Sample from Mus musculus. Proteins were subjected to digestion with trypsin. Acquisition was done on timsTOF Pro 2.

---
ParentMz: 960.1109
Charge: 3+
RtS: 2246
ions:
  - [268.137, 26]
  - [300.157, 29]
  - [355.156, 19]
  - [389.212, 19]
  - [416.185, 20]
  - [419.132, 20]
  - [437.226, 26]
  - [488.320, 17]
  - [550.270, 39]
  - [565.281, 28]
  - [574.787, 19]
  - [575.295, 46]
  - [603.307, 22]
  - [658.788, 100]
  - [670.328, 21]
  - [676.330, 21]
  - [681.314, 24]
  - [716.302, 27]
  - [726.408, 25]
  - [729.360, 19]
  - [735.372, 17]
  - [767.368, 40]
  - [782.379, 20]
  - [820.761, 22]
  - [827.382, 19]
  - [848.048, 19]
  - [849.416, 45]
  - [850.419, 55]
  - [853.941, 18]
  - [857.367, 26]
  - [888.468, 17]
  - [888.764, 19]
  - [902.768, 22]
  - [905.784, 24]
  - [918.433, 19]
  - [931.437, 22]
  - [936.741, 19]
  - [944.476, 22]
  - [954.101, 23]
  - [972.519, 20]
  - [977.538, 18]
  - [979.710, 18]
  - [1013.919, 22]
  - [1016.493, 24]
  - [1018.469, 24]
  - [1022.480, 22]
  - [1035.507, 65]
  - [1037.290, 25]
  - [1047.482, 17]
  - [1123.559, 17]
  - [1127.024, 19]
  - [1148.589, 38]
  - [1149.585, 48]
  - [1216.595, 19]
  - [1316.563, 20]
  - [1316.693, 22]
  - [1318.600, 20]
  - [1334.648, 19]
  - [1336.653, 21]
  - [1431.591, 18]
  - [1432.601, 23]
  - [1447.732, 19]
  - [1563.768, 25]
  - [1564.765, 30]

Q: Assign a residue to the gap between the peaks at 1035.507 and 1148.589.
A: The gap is 113.082, which matches leucine or isoleucine (L/I), residue mass 113.084.

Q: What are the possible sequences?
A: [Gln->pyro-Glu]-QRPGQGLEWIGEIDPSDSYTNYNQK
Confidence in the match: 99%
Other contenders: none in contention

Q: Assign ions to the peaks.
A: 268.14 = b2+, 389.21 = y3+, 550.27 = b5+, 574.79 = b10++, 603.31 = b11++, 658.79 = y11++, 716.30 = y12++, 767.37 = y6+, 849.42 = b8+, 857.37 = y15-NH3++, 931.44 = b17++, 954.10 = p-H2O+++, 1018.47 = b9-NH3+, 1035.51 = b9+, 1047.48 = b19-H2O++, 1148.59 = b10+, 1149.59 = b10+ 13C, 1316.56 = y11+, 1334.65 = b12+, 1431.59 = y12+, 1432.60 = y12+ 13C, 1447.73 = b13+

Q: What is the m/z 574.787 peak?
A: At m/z 574.787 the ion is b10++, which denotes the first 10 residues (QRPGQGLEWI), charge 2+.

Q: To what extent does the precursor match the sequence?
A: m/z calculated: 960.1141. Resulting error: -3.4 ppm.

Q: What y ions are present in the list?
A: y3, y6, y11 and y12.